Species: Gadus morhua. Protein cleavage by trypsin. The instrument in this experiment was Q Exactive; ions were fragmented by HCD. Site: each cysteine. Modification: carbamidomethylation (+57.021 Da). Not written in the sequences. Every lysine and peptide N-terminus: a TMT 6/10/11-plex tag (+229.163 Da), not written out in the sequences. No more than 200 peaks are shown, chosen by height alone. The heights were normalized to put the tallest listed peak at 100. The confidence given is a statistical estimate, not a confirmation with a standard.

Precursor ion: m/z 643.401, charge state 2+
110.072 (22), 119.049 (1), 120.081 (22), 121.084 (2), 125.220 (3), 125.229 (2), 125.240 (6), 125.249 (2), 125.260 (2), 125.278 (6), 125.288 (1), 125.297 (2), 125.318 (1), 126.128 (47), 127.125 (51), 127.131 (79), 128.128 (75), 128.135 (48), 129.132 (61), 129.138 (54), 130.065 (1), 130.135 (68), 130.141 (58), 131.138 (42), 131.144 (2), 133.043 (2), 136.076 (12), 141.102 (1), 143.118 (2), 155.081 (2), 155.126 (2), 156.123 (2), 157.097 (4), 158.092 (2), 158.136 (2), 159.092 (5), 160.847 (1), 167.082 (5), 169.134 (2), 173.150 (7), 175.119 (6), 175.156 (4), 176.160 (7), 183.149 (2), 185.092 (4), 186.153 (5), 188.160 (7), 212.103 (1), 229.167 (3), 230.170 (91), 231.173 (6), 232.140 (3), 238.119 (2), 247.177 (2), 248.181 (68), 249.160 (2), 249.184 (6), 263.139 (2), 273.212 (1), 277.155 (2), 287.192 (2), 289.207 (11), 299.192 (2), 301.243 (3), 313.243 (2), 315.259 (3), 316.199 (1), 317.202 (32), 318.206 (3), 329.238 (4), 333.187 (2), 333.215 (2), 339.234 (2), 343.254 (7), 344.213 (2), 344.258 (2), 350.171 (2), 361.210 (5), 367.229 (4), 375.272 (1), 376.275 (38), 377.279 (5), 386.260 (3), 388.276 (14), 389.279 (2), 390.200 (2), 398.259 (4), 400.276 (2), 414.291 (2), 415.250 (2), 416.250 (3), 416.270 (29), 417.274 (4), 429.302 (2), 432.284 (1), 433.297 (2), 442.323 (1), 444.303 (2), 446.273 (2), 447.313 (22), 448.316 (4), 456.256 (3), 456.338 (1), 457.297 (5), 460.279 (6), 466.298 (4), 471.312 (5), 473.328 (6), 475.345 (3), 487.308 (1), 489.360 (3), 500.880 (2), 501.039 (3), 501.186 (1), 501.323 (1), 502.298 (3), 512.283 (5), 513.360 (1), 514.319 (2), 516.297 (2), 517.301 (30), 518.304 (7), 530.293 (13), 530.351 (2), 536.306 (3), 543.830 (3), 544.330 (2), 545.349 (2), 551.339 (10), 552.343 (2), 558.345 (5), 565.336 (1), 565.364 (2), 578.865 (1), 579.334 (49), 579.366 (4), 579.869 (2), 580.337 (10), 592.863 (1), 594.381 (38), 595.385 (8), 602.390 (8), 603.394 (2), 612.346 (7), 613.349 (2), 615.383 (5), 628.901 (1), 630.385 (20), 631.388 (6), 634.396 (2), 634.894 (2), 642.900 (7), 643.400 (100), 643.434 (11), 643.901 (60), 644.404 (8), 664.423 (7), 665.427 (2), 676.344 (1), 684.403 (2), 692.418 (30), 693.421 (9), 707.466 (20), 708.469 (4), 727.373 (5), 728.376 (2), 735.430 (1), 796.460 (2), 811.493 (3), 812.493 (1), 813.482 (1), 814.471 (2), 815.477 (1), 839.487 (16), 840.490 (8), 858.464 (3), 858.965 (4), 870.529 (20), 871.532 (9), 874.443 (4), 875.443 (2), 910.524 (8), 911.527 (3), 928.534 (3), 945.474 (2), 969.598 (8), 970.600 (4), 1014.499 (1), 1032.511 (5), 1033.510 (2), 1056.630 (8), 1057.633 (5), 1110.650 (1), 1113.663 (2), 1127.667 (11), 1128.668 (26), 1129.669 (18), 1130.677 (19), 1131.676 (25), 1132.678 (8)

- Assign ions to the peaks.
  imm. F = 120.081; imm. F M+1 = 121.084; reporter ion = 126.128; reporter ion = 127.125; reporter ion = 127.131; reporter ion = 128.128; reporter ion = 128.135; reporter ion = 129.132; reporter ion = 129.138; reporter ion = 130.135; reporter ion = 130.141; reporter ion = 131.138; reporter ion = 131.144; imm. Y = 136.076; tag ion = 230.170; tag ion M+1 = 231.173; a1 = 289.207; b1 = 317.202; b1 M+1 = 318.206; y1 = 376.275; y1 M+1 = 377.279; a2 = 388.276; a2 M+1 = 389.279; b2-H2O = 398.259; b2 = 416.270; b2 M+1 = 417.274; y2-H2O = 429.302; y2 = 447.313; y2 M+1 = 448.316; a3 = 551.339; a3 M+1 = 552.343; b3 = 579.334; b3 M+1 = 580.337; y3 = 594.381; y3 M+1 = 595.385; parent-H2O++ = 634.396; parent-H2O++ M+1 = 634.894; parent++ = 643.400; parent++ M+1 = 643.901; parent++ M+2 = 644.404; a4 = 664.423; a4 M+1 = 665.427; b4 = 692.418; b4 M+1 = 693.421; y4 = 707.466; y4 M+1 = 708.469; a5 = 811.493; a5 M+1 = 812.493; b5 = 839.487; b5 M+1 = 840.490; y5 = 870.529; y5 M+1 = 871.532; b6 = 910.524; b6 M+1 = 911.527; y6 = 969.598; y6 M+1 = 970.600

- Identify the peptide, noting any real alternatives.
    SVYIFAK	99%

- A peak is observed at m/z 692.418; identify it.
  The identity of the m/z 692.418 peak is b4: the first 4 residues (SVYI), charge 1+.

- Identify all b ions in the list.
  b1, b2, b3, b4, b5 and b6.

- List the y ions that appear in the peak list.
  y1, y2, y3, y4, y5 and y6.

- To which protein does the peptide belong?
  glutathione transferase (gstt1b, A0A8C5F916), residues 16 to 22.